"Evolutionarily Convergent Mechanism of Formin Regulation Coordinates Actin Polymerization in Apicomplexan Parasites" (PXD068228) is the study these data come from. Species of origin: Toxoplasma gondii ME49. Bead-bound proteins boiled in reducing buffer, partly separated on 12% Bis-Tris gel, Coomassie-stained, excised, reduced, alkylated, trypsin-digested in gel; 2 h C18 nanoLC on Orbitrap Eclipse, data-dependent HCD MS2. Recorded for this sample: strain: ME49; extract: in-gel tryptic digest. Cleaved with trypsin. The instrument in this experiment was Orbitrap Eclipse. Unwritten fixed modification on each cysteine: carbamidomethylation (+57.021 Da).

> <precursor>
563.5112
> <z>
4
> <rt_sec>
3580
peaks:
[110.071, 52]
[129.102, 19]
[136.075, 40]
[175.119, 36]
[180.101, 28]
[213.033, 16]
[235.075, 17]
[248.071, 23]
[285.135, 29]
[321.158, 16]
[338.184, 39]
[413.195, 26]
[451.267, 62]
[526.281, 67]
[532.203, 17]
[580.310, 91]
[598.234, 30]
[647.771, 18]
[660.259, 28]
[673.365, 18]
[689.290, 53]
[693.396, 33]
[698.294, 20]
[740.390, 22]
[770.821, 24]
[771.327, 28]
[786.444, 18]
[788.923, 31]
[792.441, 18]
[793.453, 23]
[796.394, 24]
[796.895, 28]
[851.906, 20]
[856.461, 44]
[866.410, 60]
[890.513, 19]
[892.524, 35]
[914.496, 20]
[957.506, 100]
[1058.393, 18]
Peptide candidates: {"SCFHQPEGDHVTYLEIYR": "99%"}
Formula: C100H143N27O31S; Mass error: -0.3 ppm; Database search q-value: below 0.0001; Organism: Toxoplasma gondii; Observed mass: 2250.016 Da; Order not shown by the fragments: S1-C2, F3-H4, P6-D9
Peak annotations: {"y1": 175.119, "y2": 338.184, "y3": 451.267, "y4": 580.310, "y5": 693.396, "y6": 856.461, "y7": 957.506, "y13(2+)": 796.394, "b2": 248.071, "b4": 532.203, "b5": 660.259, "b9": 1058.393, "b10(2+)": 598.234, "b11(2+)": 647.771, "b12(2+)": 698.294, "y2-NH3": 321.158, "y14-NH3(2+)": 851.906, "b12-H2O(2+)": 689.290, "b13-H2O(2+)": 770.821, "int. FH": 285.135, "int. FHQ": 413.195, "imm. H": 110.071, "imm. Y": 136.075, "b13-H2O(2+) isotope": 771.327, "y13(2+) isotope": 796.895}